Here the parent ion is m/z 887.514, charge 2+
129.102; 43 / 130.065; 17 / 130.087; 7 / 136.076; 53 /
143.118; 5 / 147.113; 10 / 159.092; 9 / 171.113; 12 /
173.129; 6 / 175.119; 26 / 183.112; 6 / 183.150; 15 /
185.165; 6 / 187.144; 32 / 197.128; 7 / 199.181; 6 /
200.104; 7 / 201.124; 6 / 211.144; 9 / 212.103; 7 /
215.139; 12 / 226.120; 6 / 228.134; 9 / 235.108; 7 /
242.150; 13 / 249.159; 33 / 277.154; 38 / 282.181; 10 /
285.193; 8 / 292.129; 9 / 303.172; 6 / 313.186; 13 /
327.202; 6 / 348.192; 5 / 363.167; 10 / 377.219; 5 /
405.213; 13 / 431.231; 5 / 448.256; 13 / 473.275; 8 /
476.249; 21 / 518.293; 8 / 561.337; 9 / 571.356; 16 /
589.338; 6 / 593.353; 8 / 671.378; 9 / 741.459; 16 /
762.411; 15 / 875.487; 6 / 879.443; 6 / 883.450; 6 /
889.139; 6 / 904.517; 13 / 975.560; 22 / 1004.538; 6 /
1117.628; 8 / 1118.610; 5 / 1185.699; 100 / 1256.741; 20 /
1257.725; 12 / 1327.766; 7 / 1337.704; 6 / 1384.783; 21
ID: YLIGAAPIAYGLPVSLR
Match confidence: 0.99
Lower-ranked matches: nothing close
Mods: none
Share of listed intensity explained: 63%
Bonds covered: 10 of 16
Order taken from the database: Y1-L2, P7-I8, G11-L12, P13-L16
Labelled peaks:
* 136.076 = Imm-Y
* 143.118 = int IG-CO
* 171.113 = int IG
* 173.129 = int SL-CO
* 175.119 = y1
* 183.112 = int SL-H2O
* 183.150 = int PI-CO
* 197.128 = int PV
* 200.104 = int GAA
* 201.124 = int SL
* 211.144 = int PI
* 235.108 = int AY
* 242.150 = int IGA
* 249.159 = a2
* 277.154 = b2
* 282.181 = int API
* 292.129 = int AYG
* 313.186 = int IGAA
* 348.192 = int IAY
* 405.213 = int IAYG
* 431.231 = int YGLP
* 518.293 = b5
* 561.337 = a6
* 571.356 = y5
* 589.338 = b6
* 593.353 = y11++
* 741.459 = y7
* 904.517 = y8
* 975.560 = y9
* 1185.699 = y11
* 1256.741 = y12
* 1327.766 = y13
* 1384.783 = y14

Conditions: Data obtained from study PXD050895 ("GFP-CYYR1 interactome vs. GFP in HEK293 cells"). The sample was prepared from Homo sapiens. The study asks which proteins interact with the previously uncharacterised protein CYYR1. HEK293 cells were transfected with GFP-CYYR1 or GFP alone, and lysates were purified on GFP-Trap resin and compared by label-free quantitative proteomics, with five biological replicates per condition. The digestion used trypsin. The instrument was Q Exactive HF-X, and the fragmentation method was HCD.